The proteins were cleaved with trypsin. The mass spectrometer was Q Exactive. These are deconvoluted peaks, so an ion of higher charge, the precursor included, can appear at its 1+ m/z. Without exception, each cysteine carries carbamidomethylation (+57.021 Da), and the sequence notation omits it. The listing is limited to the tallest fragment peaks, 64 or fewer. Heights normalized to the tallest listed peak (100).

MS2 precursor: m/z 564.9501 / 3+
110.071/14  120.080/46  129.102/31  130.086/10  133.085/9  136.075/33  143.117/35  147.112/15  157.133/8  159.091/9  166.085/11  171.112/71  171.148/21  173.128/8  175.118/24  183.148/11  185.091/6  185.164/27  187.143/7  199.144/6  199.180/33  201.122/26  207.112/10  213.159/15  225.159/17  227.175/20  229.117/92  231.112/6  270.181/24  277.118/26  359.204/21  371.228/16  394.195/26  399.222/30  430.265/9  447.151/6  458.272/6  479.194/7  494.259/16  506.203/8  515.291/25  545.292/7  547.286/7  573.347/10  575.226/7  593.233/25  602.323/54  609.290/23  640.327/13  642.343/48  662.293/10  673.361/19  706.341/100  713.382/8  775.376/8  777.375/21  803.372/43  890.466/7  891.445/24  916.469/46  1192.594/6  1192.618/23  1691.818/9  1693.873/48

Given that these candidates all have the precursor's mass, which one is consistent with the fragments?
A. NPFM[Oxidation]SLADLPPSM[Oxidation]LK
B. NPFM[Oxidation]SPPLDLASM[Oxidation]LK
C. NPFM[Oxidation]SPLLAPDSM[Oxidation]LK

The answer is NPFM[Oxidation]SPLLAPDSM[Oxidation]LK, option C. A count of matched b and y ions gives 6 for A, 4 for B and 10 for C.

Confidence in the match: 99%
Annotation:
ion	m/z
immonium F	120.080
y1-H2O	129.102
y1-NH3	130.086
y1	147.112
y4-CH4SO	430.265
internal-PDSM[Oxidation]	447.151
internal-PFM[Oxidation]S	479.194
y4	494.259
b4	506.203
y5-CH4SO	545.292
b5-H2O	575.226
b5	593.233
y5	609.290
y6-CH4SO	642.343
y6	706.341
y7-CH4SO	713.382
a7	775.376
y7	777.375
b7	803.372
y8	890.466
b8	916.469